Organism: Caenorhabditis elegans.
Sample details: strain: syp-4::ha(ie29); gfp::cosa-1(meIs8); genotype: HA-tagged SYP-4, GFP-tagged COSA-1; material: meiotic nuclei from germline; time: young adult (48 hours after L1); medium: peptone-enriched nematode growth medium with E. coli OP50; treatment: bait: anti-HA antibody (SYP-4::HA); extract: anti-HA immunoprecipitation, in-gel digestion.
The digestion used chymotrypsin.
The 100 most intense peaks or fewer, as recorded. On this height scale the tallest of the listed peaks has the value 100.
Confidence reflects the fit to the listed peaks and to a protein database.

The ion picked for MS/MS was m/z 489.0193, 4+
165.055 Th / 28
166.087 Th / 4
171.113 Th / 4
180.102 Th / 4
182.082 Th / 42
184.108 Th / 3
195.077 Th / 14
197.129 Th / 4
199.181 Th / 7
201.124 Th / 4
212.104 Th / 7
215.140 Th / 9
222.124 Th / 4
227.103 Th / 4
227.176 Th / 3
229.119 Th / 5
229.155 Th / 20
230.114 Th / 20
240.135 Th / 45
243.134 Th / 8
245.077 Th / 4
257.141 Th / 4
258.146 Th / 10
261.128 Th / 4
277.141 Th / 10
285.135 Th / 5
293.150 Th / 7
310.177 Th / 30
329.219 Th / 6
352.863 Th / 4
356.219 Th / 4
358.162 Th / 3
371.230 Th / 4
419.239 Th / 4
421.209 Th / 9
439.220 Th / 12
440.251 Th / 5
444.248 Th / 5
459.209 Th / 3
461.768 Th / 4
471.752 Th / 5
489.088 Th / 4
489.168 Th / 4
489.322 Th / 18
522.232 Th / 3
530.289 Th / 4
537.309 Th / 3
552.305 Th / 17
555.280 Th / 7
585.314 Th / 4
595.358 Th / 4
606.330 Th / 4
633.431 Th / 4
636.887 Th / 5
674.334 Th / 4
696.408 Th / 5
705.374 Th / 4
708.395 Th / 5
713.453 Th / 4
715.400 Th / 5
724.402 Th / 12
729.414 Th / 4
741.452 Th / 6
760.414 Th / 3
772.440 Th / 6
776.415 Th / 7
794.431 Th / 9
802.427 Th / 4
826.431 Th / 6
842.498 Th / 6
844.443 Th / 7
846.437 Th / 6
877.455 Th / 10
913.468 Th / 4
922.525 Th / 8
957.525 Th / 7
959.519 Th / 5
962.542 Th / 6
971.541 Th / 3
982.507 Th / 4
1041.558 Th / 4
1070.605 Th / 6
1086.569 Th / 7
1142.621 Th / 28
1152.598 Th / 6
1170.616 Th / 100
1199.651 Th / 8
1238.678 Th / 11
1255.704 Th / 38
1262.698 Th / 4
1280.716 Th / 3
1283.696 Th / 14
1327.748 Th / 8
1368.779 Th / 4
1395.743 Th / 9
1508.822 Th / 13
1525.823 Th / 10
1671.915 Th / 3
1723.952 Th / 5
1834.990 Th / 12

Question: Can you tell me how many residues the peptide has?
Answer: 16 residues long.

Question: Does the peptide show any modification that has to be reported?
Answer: No modifications to list.

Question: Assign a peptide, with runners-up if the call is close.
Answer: TQSKLDETKKEILEKY (secure)

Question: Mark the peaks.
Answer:
  182.082 y1
  212.104 b2-H2O
  230.114 b2
  293.150 y2-NH3
  310.177 y2
  329.219 int(SKL)
  356.219 int(EIL)
  358.162 int(LDE)
  371.230 int(KEI)
  421.209 y3-H2O
  439.220 y3
  444.248 int(SKLD)
  459.209 int(LDET)
  461.768 y7++
  552.305 y4
  776.415 y6-H2O
  794.431 y6
  922.525 y7
  1262.698 y10-H2O
  1280.716 y10
  1395.743 y11
  1508.822 y12
  1723.952 y14
  1834.990 y15-NH3

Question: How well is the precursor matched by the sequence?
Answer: By calculation the m/z is 489.0189, which means an error of +0.8 ppm.

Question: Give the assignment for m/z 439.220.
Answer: The m/z 439.220 peak is y3, meaning the last 3 residues (EKY), charge 1+.